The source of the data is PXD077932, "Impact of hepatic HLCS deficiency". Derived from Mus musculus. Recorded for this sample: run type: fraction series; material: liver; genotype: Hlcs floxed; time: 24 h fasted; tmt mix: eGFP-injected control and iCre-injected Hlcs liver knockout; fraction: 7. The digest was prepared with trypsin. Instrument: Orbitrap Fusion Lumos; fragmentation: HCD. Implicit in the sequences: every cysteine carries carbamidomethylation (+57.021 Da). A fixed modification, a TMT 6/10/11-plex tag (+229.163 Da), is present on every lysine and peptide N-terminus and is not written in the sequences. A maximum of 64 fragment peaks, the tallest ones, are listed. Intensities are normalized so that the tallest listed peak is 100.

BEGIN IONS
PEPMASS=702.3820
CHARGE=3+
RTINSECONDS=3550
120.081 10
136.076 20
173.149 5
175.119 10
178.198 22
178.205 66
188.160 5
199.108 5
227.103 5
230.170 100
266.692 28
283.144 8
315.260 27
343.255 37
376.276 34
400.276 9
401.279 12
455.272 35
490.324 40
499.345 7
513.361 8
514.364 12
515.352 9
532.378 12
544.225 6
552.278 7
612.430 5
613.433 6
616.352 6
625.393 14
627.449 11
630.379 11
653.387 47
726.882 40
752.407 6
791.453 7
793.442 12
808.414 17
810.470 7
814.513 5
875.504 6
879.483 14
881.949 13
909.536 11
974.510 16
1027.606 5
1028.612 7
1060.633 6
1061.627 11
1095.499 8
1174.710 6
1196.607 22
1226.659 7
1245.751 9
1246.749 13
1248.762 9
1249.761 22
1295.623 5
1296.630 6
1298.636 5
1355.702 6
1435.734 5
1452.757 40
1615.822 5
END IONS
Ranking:
- IFYPETTDVYDRK, 99%
Modifications: only the fixed ones | Calculated monoisotopic mass: 2104.1247 Da | Precursor mass error: -0.2 ppm | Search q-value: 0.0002 | Measured neutral mass: 2104.124 Da
Peak annotations: 120.081 (imm(F)), 136.076 (imm(Y)), 199.108 (int. PE-CO), 227.103 (int. PE), 230.170 (whole tag), 266.692 (y(2)++), 315.260 (a(1)), 343.255 (b(1)), 376.276 (y(1)), 455.272 (y(5)++), 490.324 (b(2)), 514.364 (y(2)-H2O), 515.352 (y(2)-NH3), 532.378 (y(2)), 544.225 (int. PETTD), 625.393 (a(3)), 630.379 (y(3)-NH3), 653.387 (b(3)), 726.882 (y(10)++), 793.442 (y(4)-NH3), 808.414 (y(11)++), 810.470 (y(4)), 879.483 (b(5)), 881.949 (y(12)++), 909.536 (y(5)), 1196.607 (b(8)), 1226.659 (y(8)), 1355.702 (y(9)), 1435.734 (y(10)-NH3), 1452.757 (y(10)), 1615.822 (y(11))